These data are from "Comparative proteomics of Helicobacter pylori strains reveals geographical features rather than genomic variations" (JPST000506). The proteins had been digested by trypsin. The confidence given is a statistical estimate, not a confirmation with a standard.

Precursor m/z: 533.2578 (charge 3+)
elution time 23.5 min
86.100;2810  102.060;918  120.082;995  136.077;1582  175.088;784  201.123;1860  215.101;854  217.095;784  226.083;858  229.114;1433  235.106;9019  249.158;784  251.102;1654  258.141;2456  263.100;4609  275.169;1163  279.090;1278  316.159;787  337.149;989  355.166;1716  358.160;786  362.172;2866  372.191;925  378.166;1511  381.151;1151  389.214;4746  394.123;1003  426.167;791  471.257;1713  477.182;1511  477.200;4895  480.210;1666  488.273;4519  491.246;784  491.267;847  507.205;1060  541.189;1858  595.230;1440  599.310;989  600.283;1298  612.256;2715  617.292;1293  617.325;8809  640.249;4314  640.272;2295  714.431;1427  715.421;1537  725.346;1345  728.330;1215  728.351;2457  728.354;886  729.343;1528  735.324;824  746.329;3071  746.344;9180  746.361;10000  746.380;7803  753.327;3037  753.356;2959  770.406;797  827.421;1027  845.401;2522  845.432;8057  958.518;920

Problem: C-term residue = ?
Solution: K, that is, lysine.

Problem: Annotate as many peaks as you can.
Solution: 275.169: y2 | 389.214: y3 | 488.273: y4 | 617.325: y5 | 746.361: y6 | 845.432: y7 | 958.518: y8 | 263.100: b2 | 362.172: b3 | 477.200: b4 | 640.272: b5 | 753.356: b6 | 258.141: y2-NH3 | 372.191: y3-NH3 | 471.257: y4-NH3 | 599.310: y5-H2O | 728.354: y6-H2O | 729.343: y6-NH3 | 827.421: y7-H2O | 735.324: b6-H2O | 235.106: a2 | 725.346: a6 | 215.101: internal-VD | 358.160: internal-VEE | 378.166: internal-VDY | 491.246: internal-VDYI | 120.082: imm. F | 136.077: imm. Y

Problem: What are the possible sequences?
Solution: DFVDYIVEEVNQK (99%)

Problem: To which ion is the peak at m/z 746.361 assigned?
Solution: The peak at m/z 746.361 is y6: the last 6 residues (EEVNQK), charge 1+.

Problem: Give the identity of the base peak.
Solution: The ion y6 accounts for m/z 746.361: the last 6 residues (EEVNQK), charge 1+.